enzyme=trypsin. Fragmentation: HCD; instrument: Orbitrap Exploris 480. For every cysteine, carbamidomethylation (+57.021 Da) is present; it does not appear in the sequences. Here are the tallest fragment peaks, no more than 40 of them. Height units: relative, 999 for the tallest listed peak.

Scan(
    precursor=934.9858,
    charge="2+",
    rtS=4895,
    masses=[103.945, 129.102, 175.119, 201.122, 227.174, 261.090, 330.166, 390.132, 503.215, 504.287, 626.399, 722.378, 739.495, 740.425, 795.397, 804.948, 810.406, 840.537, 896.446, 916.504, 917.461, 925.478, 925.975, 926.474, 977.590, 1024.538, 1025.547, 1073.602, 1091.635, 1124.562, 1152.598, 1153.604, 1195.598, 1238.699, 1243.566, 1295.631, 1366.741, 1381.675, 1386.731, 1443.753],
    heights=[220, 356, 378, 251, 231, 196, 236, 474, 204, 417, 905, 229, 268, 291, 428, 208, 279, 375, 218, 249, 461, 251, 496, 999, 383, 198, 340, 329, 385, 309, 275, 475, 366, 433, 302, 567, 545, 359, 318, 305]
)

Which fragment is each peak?
175.119 y1; 626.399 y5; 739.495 y6; 840.537 y7; 977.590 y8; 1091.635 y9; 1238.699 y10; 1366.741 y11; 740.425 y12++; 804.948 y13++; 261.090 b2; 390.132 b3; 503.215 b4; 1243.566 b10; 1073.602 y9-H2O; 925.975 p-H2O++; 926.474 p-NH3++

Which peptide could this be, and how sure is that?
MEEIQFNHTLPIQLR
Est. probability: 99%

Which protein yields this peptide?
Acyl-CoA thioesterase (DWW10_08575, A0A412YDR9, Bacteroides intestinalis), residues 1 to 15; number of other genes with the same peptide: 3.

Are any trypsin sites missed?
No site was missed.